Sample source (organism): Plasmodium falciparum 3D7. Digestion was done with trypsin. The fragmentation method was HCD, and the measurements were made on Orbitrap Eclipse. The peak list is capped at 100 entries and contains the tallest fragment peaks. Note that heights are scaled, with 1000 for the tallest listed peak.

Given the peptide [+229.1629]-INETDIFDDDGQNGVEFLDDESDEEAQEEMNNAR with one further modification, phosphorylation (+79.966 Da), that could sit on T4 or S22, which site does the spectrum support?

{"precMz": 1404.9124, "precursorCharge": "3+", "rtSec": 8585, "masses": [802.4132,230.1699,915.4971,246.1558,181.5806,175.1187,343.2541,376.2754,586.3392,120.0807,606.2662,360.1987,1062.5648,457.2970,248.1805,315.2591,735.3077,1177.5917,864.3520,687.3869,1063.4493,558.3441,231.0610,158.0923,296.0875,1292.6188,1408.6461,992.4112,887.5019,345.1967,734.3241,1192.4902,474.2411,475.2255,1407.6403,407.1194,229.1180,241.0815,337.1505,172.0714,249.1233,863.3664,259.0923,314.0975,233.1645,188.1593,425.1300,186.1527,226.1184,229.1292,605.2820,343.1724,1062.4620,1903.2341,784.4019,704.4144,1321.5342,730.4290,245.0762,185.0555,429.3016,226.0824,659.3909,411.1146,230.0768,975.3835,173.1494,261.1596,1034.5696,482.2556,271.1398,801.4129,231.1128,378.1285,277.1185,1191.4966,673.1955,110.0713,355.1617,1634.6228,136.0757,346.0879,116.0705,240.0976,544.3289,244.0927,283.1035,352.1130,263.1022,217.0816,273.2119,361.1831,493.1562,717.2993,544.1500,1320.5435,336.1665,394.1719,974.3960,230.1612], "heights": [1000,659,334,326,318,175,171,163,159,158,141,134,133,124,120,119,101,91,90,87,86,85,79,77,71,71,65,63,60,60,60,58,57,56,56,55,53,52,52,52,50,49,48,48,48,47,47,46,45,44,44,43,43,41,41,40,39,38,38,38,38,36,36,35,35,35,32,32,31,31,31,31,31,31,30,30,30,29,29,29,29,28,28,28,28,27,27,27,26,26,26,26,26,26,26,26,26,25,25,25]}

Supporting ion data: b5 at 802.4132, b6 at 915.4971 and b7 at 1062.5648. Fit: S22, not T4. S22 bears the modification, and the peptide is [+229.1629]-INETDIFDDDGQNGVEFLDDES[+79.9663]DEEAQEEMNNAR.

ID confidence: almost certain
Explained peaks: 802.4132 [b5] | 230.1699 [cleaved tag] | 915.4971 [b6] | 246.1558 [y2] | 175.1187 [y1] | 343.2541 [b1] | 586.3392 [b3] | 120.0807 [Imm-F] | 360.1987 [y3] | 1062.5648 [b7] | 457.2970 [b2] | 315.2591 [a1] | 1177.5917 [b8] | 687.3869 [b4] | 558.3441 [a3] | 231.0610 [int. DD] | 158.0923 [y1-NH3] | 1292.6188 [b9] | 1408.6461 [b10 iso1] | 887.5019 [a6] | 734.3241 [y6] | 474.2411 [y4] | 1407.6403 [b10] | 229.1180 [int. DI] | 241.0815 [int. EE-H2O] | 172.0714 [int. NG] | 249.1233 [int. EF-CO] | 863.3664 [y7] | 259.0923 [int. EE] | 233.1645 [int. IF-CO] | 229.1292 [y2-NH3] | 605.2820 [y5] | 343.1724 [y3-NH3] | 1062.4620 [y9] | 784.4019 [b5-H2O] | 245.0762 [int. DE] | 429.3016 [a2] | 226.0824 [int. NE-H2O] | 659.3909 [a4] | 261.1596 [int. IF] | 1034.5696 [a7] | 271.1398 [int. NGV] | 378.1285 [int. FDD] | 277.1185 [int. EF] | 1191.4966 [y10] | 346.0879 [int. DDD] | 244.0927 [int. NE] | 263.1022 [int. FD] | 217.0816 [int. TD] | 493.1562 [int. FDDD] | 717.2993 [y6-NH3] | 1320.5435 [y11] | 974.3960 [y8-NH3]